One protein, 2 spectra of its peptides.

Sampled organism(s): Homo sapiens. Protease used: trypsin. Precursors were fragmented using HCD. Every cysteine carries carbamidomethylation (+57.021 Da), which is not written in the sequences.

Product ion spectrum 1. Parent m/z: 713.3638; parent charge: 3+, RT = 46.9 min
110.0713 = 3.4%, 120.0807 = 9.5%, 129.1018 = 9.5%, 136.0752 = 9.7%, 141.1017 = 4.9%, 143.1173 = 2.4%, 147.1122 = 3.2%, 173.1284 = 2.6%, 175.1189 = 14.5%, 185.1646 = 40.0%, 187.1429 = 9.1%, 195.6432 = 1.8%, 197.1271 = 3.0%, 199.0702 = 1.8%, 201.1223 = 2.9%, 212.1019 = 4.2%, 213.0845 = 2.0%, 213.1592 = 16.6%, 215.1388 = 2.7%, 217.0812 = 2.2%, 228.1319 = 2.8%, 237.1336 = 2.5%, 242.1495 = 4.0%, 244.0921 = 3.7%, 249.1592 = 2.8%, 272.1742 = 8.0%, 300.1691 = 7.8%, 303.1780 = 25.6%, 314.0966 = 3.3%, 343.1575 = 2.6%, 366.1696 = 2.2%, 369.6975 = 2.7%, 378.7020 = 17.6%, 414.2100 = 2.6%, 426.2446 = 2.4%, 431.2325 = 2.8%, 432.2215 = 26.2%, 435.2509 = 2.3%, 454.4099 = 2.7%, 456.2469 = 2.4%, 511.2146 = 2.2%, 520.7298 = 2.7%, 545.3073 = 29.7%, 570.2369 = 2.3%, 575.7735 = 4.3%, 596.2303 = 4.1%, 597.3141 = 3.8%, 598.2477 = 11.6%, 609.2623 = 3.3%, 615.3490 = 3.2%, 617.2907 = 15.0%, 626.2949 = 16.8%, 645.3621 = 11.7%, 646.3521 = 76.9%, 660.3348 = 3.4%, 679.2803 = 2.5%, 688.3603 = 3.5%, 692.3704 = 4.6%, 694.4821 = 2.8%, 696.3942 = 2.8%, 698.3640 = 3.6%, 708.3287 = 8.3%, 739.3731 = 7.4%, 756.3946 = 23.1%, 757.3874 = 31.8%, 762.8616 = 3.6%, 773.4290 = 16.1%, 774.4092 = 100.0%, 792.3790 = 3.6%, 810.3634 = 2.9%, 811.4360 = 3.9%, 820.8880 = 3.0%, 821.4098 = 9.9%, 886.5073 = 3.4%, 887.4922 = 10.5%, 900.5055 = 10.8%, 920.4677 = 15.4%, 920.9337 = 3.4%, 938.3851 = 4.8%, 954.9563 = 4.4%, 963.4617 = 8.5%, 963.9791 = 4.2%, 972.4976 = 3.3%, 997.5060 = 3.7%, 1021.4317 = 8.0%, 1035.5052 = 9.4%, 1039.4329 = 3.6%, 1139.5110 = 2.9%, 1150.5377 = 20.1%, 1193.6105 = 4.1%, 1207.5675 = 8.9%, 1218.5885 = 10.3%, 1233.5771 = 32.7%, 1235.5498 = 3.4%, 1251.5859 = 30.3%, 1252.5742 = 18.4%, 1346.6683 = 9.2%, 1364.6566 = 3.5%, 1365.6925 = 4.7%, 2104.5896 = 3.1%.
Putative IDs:
#1 LVNEVHEVDDTIQTLQ(deam)QR (prob. 0.95)
#2 LVNEVHEVDDTIQTLQQ(deam)R (prob. 0.05)
Fragment annotation for the leading candidate: Imm-H at 110.07, y_1 at 175.12, a_2 at 185.16, int. TI-CO at 187.14, int. TI-H2O at 197.13, int. DT-H2O at 199.07, b_2 at 213.16, int. TI at 215.14, int. DT at 217.08, int. VH at 237.13, int. IQ at 242.15, int. NE at 244.09, y_2 at 303.18, int. VNE at 343.16, y_6-H2O++ at 378.70, y_3-H2O at 414.21, y_3 at 432.22, y_7-H2O++ at 435.25, b_4 at 456.25, y_4 at 545.31, b_10++ at 575.77, b_11-H2O++ at 617.29, b_11++ at 626.29, y_5 at 646.35, b_6 at 692.37, y_6-H2O at 756.39, y_6-NH3 at 757.39, y_6 at 774.41, y_13++ at 792.38, b_7 at 821.41, y_7 at 887.49, b_8 at 920.47, y_16-NH3++ at 954.96, y_16++ at 963.46, b_9 at 1035.51, b_10 at 1150.54, y_10 at 1218.59, b_11-H2O at 1233.58, b_11 at 1251.59, b_12-H2O at 1346.67, b_12 at 1364.66

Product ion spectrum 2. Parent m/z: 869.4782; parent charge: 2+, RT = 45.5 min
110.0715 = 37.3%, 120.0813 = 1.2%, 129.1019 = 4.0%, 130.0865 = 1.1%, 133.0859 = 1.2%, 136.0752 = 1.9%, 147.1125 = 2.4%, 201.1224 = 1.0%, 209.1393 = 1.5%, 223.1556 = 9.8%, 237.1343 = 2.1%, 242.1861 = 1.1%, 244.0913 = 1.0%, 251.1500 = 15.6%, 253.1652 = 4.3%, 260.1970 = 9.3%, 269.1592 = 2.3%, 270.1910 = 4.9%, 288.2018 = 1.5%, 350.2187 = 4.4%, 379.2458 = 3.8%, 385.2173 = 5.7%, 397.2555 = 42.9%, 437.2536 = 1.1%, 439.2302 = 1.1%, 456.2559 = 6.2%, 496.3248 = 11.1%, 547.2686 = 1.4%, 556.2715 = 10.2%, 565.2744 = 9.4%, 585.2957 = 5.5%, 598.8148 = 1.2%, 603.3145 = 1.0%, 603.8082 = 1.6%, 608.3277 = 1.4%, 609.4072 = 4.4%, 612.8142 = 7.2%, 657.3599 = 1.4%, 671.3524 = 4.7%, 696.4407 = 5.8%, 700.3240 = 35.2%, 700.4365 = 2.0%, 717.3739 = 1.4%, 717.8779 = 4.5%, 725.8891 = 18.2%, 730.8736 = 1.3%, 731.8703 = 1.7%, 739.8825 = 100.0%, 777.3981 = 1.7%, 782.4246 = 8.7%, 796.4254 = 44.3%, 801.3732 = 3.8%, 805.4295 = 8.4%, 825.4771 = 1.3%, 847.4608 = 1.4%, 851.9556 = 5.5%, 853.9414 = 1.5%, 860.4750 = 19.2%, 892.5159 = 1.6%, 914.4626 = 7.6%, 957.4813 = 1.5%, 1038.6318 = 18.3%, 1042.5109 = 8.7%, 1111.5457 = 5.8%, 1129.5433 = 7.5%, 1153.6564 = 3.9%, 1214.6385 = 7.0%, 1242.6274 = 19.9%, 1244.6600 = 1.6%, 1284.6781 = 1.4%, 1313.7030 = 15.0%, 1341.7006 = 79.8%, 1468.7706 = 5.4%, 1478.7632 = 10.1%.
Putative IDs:
#1 LRDAEDTLQSLVHIK (prob. 0.99)
Fragment annotation: Imm-H at 110.07, y_1-H2O at 129.10, y_1-NH3 at 130.09, y_1 at 147.11, int. SL at 201.12, int. VH-CO at 209.14, int. HI-CO at 223.16, int. VH at 237.13, y_2-H2O at 242.19, int. HI at 251.15, b_2-NH3 at 253.17, y_2 at 260.20, b_2 at 270.19, int. LVH at 350.22, y_3-H2O at 379.25, b_3 at 385.22, y_3 at 397.26, int. SLVH at 437.25, b_4-NH3 at 439.23, b_4 at 456.26, y_4 at 496.32, b_10-H2O++ at 556.27, b_10++ at 565.27, b_5 at 585.30, y_5 at 609.41, b_11-H2O++ at 612.81, b_12++ at 671.35, y_6 at 696.44, b_6 at 700.32, b_13-H2O++ at 730.87, b_13++ at 739.88, b_14++ at 796.43, b_7 at 801.37, prec-H2O++ at 860.48, b_8 at 914.46, y_9 at 1038.63, b_9 at 1042.51, b_10-H2O at 1111.55, b_10 at 1129.54, y_10 at 1153.66, a_11 at 1214.64, b_11 at 1242.63, a_12 at 1313.70, b_12 at 1341.70, y_13 at 1468.77, b_13 at 1478.76

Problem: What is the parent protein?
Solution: Tektin-3 (TEKT3, Q9BXF9).

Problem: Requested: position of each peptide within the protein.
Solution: LVNEVHEVDDTIQTLQQR (420-437), LRDAEDTLQSLVHIK (438-452).

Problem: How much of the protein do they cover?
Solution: That is 33 of 490 residues, so 7%.